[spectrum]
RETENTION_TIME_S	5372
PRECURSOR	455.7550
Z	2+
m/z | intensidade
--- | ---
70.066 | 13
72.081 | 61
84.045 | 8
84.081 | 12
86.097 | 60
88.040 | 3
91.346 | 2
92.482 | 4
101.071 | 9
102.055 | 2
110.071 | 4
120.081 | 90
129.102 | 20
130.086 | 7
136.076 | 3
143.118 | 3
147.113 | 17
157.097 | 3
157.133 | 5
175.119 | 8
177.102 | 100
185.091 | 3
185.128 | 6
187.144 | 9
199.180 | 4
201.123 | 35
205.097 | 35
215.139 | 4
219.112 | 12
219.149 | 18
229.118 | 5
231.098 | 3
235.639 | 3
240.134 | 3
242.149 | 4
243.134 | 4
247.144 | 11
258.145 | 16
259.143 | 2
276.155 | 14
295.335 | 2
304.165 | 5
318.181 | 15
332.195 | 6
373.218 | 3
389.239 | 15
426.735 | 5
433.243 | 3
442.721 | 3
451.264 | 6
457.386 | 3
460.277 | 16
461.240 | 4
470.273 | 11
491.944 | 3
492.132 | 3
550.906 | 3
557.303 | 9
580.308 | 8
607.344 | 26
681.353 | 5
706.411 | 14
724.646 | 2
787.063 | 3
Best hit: GFVFALEK (prob. 99%)
Modified residues: none
Theoretical neutral mass: 909.4960 Da
Precursor error: -0.6 ppm
Bonds covered: 6 of 7
Termini: one end was not made by the enzyme
Stretches of unproven order: G1-F2
Peak labels: 72.08 -> imm. V | 84.05 -> imm. E-H2O | 84.08 -> imm. K-NH3 | 86.10 -> imm. L/I | 102.06 -> imm. E | 120.08 -> imm. F | 129.10 -> y1-H2O | 130.09 -> y1-NH3 | 147.11 -> y1 | 157.13 -> int AL-CO | 177.10 -> a2 | 185.13 -> int AL | 205.10 -> b2 | 215.14 -> int LE-CO | 219.11 -> int FA | 219.15 -> int FV-CO | 243.13 -> int LE | 247.14 -> int FV | 258.15 -> y2-H2O | 276.16 -> y2 | 304.17 -> b3 | 318.18 -> int VFA | 332.20 -> int FAL | 389.24 -> y3 | 460.28 -> y4 | 461.24 -> int FALE | 607.34 -> y5 | 706.41 -> y6

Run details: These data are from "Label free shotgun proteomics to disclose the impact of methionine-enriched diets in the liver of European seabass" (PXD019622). The material is from Dicentrarchus labrax. Experimental condition: material: liver; time: 85 days of feeding. The proteins underwent trypsin digestion. These spectra were measured on Q Exactive.